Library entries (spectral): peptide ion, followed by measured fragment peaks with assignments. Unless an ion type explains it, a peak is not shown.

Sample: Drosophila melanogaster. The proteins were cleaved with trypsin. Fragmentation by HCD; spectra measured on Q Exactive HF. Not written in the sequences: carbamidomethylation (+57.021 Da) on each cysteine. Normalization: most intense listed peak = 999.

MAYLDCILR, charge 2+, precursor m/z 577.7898
136.08 999 = imm Y
86.10 915 = imm L/I
676.35 708 = y5
175.09 698 = a2
952.49 640 = y7
789.43 469 = y6
561.32 468 = y4
104.05 466 = imm M
203.08 458 = b2
175.12 326 = y1
1023.53 288 = y8
366.15 135 = b3
288.20 75 = y2
201.12 64 = internal-LD-CO
401.28 62 = y3
229.12 61 = internal-LD
Probability: 0.99

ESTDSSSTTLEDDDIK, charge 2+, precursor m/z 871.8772
1136.53 999 = y10
948.46 839 = y8
1223.56 779 = y11
1049.50 770 = y9
734.32 690 = y6
847.40 685 = y7
1310.60 599 = y12
605.28 578 = y5
260.20 534 = y2
217.08 436 = b2
490.25 425 = y4
502.18 420 = b5-H2O
199.07 416 = b2-H2O
415.14 395 = b4-H2O
147.11 317 = y1
1425.62 310 = y13
300.12 304 = b3-H2O
189.09 302 = a2
286.10 283 = internal-STD-H2O
304.11 280 = internal-STD
375.23 248 = y3
203.07 178 = internal-DS
130.09 171 = y1-NH3
1526.68 128 = y14
1205.55 124 = y11-H2O
129.10 75 = y1-H2O
475.13 71 = internal-EDDD
157.06 50 = internal-SS-H2O
175.07 48 = internal-SS
754.83 48 = y14-H2O^2
433.16 46 = b4
318.13 45 = b3
Probability: 0.99

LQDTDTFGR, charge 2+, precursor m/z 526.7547
86.10 999 = imm L/I
811.36 525 = y7
480.26 288 = y4
696.33 253 = y6
242.15 173 = b2
225.12 137 = b2-NH3
922.39 134 = y8-NH3
461.21 133 = y8-H2O^2
595.28 99 = y5
120.08 97 = imm F
175.12 86 = y1
232.14 82 = y2
379.21 67 = y3
84.05 55 = imm Q-NH3
244.09 47 = internal-QD
793.35 39 = y7-H2O
217.08 26 = internal-DT
101.07 25 = imm Q
794.34 24 = y7-NH3
939.42 24 = y8
214.15 22 = a2
74.06 21 = imm T
158.09 20 = y1-NH3
348.67 14 = y6^2
362.18 13 = y3-NH3
Probability: 0.99

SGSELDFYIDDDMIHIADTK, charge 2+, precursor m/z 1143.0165
1273.57 999 = y11
684.37 988 = y6
1386.65 821 = y12
248.16 735 = y2
343.12 684 = b4-H2O
434.22 635 = y4
571.23 421 = b6-H2O
1811.80 392 = y15
1697.77 376 = y14 iso1
589.25 357 = b6
361.13 236 = b4
232.09 216 = b3
1696.77 194 = y14
456.21 189 = b5-H2O
547.31 186 = y5
1043.52 176 = y9
217.08 158 = internal-SE
446.22 157 = a5
199.07 154 = internal-SE-H2O
1158.54 151 = y10
928.49 146 = y8
736.32 141 = b7
474.21 115 = b5
214.08 114 = b3-H2O
363.19 114 = y3
201.12 110 = internal-LD-CO
881.37 110 = b8-H2O
229.12 99 = internal-LD
Probability: 0.99

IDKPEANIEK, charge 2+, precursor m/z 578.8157
129.10 999 = y1-H2O
800.42 787 = y7
86.10 421 = imm L/I
84.08 286 = imm K-NH3
244.13 244 = internal-DK
147.11 160 = y1
464.76 159 = y8^2
412.18 104 = internal-PEAN
574.32 101 = y5
130.09 99 = y1-NH3
525.27 96 = internal-PEANI
400.71 55 = y7^2
258.15 53 = y2-H2O
928.51 52 = y8
201.12 51 = a2
298.14 49 = internal-PEA
782.41 47 = y7-H2O
703.37 46 = y6
102.06 46 = imm E
229.12 45 = b2
783.40 44 = y7-NH3
276.16 42 = y2
1043.54 42 = y9
209.09 41 = internal-PE-H2O
456.25 39 = y8-NH3^2
84.05 39 = imm E-H2O
227.10 38 = internal-PE
522.28 35 = y9^2
768.39 31 = b7
503.28 18 = y4
389.24 17 = y3
570.31 17 = precursor-NH3^2
299.17 15 = internal-ANI
228.14 13 = internal-NI
339.20 13 = b3-H2O
428.21 12 = internal-EANI
569.81 11 = precursor-H2O^2
186.09 11 = internal-AN
Probability: 0.99